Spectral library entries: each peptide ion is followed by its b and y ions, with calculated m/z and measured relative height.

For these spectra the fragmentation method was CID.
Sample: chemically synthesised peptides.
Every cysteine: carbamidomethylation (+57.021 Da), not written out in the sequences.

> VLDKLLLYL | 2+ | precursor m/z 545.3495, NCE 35
213.160 145 [b2], 228.644 2 [b4++], 285.186 1 [b5++], 295.165 618 [y2], 328.187 28 [b3], 398.271 16 [b7++], 408.249 296 [y3], 439.273 8 [y7++], 456.282 56 [b4], 479.802 679 [b8++],
495.815 15 [y8++], 521.333 79 [y4], 569.366 63 [b5], 634.417 29 [y5], 682.450 454 [b6], 762.512 46 [y6], 795.534 1000 [b7], 877.539 690 [y7], 958.597 477 [b8], 990.623 50 [y8]

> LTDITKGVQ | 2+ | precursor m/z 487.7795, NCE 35
147.076 98 [y1], 215.139 334 [b2], 216.134 27 [y4++], 246.145 10 [y2], 266.658 1 [y5++], 303.166 42 [y3], 323.200 3 [y6++], 330.166 145 [b3], 380.714 24 [y7++], 431.237 153 [y8++],
431.261 153 [y4], 443.250 186 [b4], 532.309 491 [y5], 544.298 46 [b5], 645.393 167 [y6], 672.393 51 [b6], 729.414 13 [b7], 760.420 1000 [y7], 828.483 408 [b8], 861.468 93 [y8]

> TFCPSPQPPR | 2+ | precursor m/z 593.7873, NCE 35
175.119 6 [y1], 249.123 31 [b2], 272.172 5 [y2], 341.188 14 [y6++], 369.224 117 [y3], 409.154 151 [b3], 469.729 1000 [y8++], 497.283 7 [y4], 506.207 12 [b4], 543.263 21 [y9++],
593.239 1 [b5], 681.368 21 [y6], 690.292 4 [b6], 778.421 784 [y7], 818.350 93 [b7], 915.403 12 [b8], 938.451 93 [y8], 1012.456 12 [b9]

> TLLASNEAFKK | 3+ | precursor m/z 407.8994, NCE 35
147.113 1 [y1], 211.642 1 [y3++], 215.139 103 [b2], 247.160 2 [y4++], 275.208 1 [y2], 311.682 1 [y5++], 328.223 12 [b3], 368.703 1 [y6++], 399.260 4 [b4], 412.219 2 [y7++],
422.276 2 [y3], 447.738 75 [y8++], 486.292 1 [b5], 493.313 3 [y4], 504.280 1000 [y9++], 538.293 1 [b10++], 560.822 26 [y10++], 600.335 1 [b6], 622.356 1 [y5], 729.378 1 [b7],
736.399 1 [y6], 800.415 1 [b8], 823.431 2 [y7], 894.468 1 [y8], 947.483 1 [b9]

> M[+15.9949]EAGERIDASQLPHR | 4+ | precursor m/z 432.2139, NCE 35
137.082 2 [y3+++], 156.593 5 [y2++], 174.776 48 [y4+++], 175.119 48 [y1], 205.119 152 [y3++], 217.463 8 [y5+++], 246.473 8 [y6+++], 261.661 40 [y4++], 270.152 14 [y7+++], 277.085 99 [b2],
308.495 24 [y8+++], 312.178 47 [y2], 325.690 28 [y5++], 345.647 29 [b6++], 346.189 29 [y9+++], 348.122 77 [b3], 369.206 67 [y6++], 398.223 168 [y10+++], 402.189 66 [b7++], 404.725 349 [y7++],
405.144 349 [b4], 409.231 995 [y3], 441.237 26 [y11+++], 459.703 18 [b8++], 460.244 473 [y12+++], 462.238 135 [y8++], 483.923 1000 [y13+++], 495.221 89 [b9++], 518.780 131 [y9++], 522.315 112 [y4],
526.938 114 [y14+++], 534.186 74 [b5], 538.737 158 [b10++], 596.831 17 [y10++], 602.767 251 [b11++], 650.373 35 [y5], 659.309 42 [b12++], 661.352 6 [y11++], 689.863 8 [y12++], 690.288 17 [b6],
725.381 3 [y13++], 737.405 4 [y6], 776.365 4 [b14++], 803.372 10 [b7], 918.399 6 [b8], 989.436 8 [b9], 1076.468 1 [b10], 1204.526 7 [b11]

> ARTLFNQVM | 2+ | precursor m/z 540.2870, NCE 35
221.642 1 [b4++], 228.146 19 [b2], 249.127 65 [y2], 295.176 8 [b5++], 329.193 12 [b3], 352.198 3 [b6++], 377.185 18 [y3], 416.227 147 [b7++], 442.277 44 [b4], 465.761 1000 [b8++],
491.228 60 [y4], 589.346 82 [b5], 638.297 27 [y5], 703.389 36 [b6], 751.381 7 [y6], 831.447 173 [b7], 852.428 28 [y7], 930.516 208 [b8]